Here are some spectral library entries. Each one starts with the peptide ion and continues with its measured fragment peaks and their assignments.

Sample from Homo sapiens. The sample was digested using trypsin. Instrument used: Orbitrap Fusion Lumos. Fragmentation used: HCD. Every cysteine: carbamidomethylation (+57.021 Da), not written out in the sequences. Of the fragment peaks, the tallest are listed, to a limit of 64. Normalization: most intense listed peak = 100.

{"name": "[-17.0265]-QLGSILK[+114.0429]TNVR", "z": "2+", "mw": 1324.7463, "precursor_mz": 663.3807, "ions": [[117.066, 5], [120.080, 6], [129.101, 5], [136.075, 6], [155.117, 5], [175.118, 11, "y1+"], [178.214, 48], [199.181, 5], [225.124, 7, "b2+"], [240.133, 8], [271.135, 5], [341.182, 14, "a4+"], [351.166, 27, "b4-H2O+"], [366.209, 7, "y5++"], [369.178, 32, "b4+"], [388.228, 9, "y3+"], [422.753, 19, "y6++"], [436.256, 21], [454.268, 16, "a5+"], [464.252, 26, "b5-H2O+"], [479.297, 9, "y7++"], [482.261, 15, "b5+"], [489.279, 63, "y4+"], [595.344, 9, "b6+"], [606.361, 20], [731.416, 99, "y5+"], [825.436, 6], [844.500, 100, "y6+"], [957.581, 21, "y7+"]]}
How sure: secure, 99%

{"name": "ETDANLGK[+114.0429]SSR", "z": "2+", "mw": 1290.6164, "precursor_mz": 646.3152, "ions": [[115.681, 4], [126.679, 4], [129.102, 10], [140.070, 5], [144.442, 4], [149.095, 5], [156.178, 4], [164.030, 5], [175.119, 6, "y1+"], [178.219, 55], [186.087, 7, "int AN"], [195.075, 14], [195.384, 5], [203.104, 10, "a2+"], [213.086, 7, "b2-H2O+"], [216.135, 8], [262.152, 7, "y2+"], [310.103, 10], [328.114, 18, "b3-H2O+"], [346.125, 11, "b3+"], [349.183, 34, "y3+"], [371.155, 10], [399.152, 12, "b4-H2O+"], [485.802, 6], [513.192, 11, "b5-H2O+"], [521.316, 12], [564.826, 11], [591.322, 14, "y4+"], [626.282, 9, "b6-H2O+"], [637.308, 9, "precursor-H2O++"], [637.831, 8], [648.344, 100, "y5+"], [755.453, 53], [761.427, 41, "y6+"], [858.446, 12, "y7-NH3+"], [875.468, 52, "y7+"], [946.507, 20, "y8+"], [970.568, 9], [1061.532, 28, "y9+"]]}
How sure: secure, 99%